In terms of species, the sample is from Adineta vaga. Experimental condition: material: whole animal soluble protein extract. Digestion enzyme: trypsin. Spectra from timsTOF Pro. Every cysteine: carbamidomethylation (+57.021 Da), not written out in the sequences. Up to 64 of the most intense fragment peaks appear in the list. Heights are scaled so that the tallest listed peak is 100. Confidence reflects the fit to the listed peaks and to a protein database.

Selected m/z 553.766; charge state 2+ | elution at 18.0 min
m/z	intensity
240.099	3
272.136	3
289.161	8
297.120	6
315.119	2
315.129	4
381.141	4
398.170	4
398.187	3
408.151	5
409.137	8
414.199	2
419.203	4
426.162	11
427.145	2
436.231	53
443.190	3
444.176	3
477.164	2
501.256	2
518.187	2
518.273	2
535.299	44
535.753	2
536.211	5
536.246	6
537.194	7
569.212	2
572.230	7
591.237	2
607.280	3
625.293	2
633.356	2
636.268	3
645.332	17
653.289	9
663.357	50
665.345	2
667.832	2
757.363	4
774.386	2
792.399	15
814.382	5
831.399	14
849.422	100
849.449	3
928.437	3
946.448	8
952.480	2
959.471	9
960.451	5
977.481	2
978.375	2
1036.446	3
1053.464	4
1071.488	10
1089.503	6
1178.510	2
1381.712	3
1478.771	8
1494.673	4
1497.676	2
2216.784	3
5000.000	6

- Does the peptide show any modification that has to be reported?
  None.

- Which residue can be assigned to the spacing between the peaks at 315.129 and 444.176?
  Gap 129.047: glutamate (E), residue mass 129.043.

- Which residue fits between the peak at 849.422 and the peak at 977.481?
  The observed gap, 128.059, agrees with the residue mass of glutamine (Q), 128.059.

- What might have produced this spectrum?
  EQGEQVFNR - 99%

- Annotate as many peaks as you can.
  289.161 [y2 +NR] | 436.231 [y3 +F] | 535.299 [y4 +V] | 663.357 [y5 +Q] | 792.399 [y6 +E] | 849.422 [y7 +G] | 977.481 [y8 +Q] | 315.129 [b3 +EQG] | 444.176 [b4 +E] | 572.230 [b5 +Q] | 272.136 [y2-NH3] | 419.203 [y3-NH3] | 518.273 [y4-NH3] | 774.386 [y6-H2O] | 959.471 [y8-H2O] | 960.451 [y8-NH3] | 240.099 [b2-H2O] | 297.120 [b3-H2O] | 426.162 [b4-H2O] | 427.145 [b4-NH3] | 653.289 [b6-H2O] | 414.199 [internal-GEQV] | 443.190 [internal-QGEQ]

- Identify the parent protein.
  EF-hand domain-containing protein (XAT740_LOCUS54920, A0A816ETH6, Adineta ricciae), residues 145 to 153; number of other genes with the same peptide: 6.

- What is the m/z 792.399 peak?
  Peak m/z 792.399 -> y6: the last 6 residues (EQVFNR), charge 1+.